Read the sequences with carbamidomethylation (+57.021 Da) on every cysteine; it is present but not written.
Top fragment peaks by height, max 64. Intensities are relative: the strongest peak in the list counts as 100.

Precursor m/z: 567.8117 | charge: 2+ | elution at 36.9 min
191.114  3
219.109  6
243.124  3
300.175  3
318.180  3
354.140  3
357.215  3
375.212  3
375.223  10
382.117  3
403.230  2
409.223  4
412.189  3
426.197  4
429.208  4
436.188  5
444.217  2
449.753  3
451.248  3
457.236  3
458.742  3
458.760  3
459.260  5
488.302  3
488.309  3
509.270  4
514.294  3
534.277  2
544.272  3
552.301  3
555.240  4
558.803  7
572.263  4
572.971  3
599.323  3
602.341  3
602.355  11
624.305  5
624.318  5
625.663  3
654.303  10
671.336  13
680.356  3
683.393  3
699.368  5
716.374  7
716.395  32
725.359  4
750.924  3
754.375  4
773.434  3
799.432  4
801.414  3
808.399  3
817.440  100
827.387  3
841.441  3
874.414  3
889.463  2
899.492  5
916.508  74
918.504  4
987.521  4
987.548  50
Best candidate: FAVTNNLEVK [99%]
Monoisotopic mass: 1133.6081 Da
Error: +0.7 ppm
Explained intensity: 67%
Cleavages seen: 7 of 9
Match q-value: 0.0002
Taxon: Candidatus Lokiarchaeum
Stretches of unproven order: E8-K10
Identified fragments: 191.11: a2, 219.11: b2, 300.18: b3-H2O, 318.18: b3, 357.22: y3-H2O, 375.22: y3, 409.22: y7++, 429.21: internal VTNN, 449.75: y8-H2O++, 458.76: y8++, 488.31: y4, 558.80: precursor-H2O++, 602.36: y5, 699.37: y6-NH3, 716.40: y6, 799.43: y7-H2O, 817.44: y7, 899.49: y8-NH3, 916.51: y8, 987.55: y9

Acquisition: The specimen is from Candidatus Lokiarchaeum ossiferum. Sample details: material: formaldehyde-crosslinked cell lysate; treatment: IgG beads (control); extract: immunoprecipitation, on-bead digest. Digested with trypsin. MS/MS acquired on timsTOF HT.